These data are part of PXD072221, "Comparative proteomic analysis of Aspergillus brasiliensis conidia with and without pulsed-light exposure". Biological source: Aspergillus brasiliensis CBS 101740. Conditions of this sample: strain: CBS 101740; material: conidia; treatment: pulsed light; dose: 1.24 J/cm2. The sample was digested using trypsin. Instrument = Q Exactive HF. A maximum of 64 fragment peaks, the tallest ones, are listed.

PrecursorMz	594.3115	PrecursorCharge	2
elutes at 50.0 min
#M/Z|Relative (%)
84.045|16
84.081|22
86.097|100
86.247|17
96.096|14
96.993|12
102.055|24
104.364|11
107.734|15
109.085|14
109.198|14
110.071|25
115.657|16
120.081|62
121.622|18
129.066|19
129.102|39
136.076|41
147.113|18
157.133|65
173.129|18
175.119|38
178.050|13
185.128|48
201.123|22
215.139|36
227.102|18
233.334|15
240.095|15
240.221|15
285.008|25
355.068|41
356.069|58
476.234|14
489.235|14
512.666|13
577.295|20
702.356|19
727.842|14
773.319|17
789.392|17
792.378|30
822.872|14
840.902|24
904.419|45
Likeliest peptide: ALVDEALEEAK
Conf.: 99%
Elemental formula: C51H86N12O20; Calculated monoisotopic mass: 1186.6081 Da; Share of listed intensity explained: 37%; Cleavages seen: 5 of 10; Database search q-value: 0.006; Protein match: MTHFR SAM-binding regulatory domain-containing protein (ASPBRDRAFT_131500, A0A1L9UCF4); Taxon: Aspergillus brasiliensis; Measured neutral mass: 1186.608 Da
Assignments: imm(L/I) = 86.097, a(2) = 157.133, b(2) = 185.128, y(8) = 904.419, y(1)-H2O = 129.102, imm(E) = 102.055, y(2)-NH3 = 201.123, imm(K-NH3) = 84.081, y(1) = 147.113, y(7) = 789.392, imm(E-H2O) = 84.045, y(4) = 476.234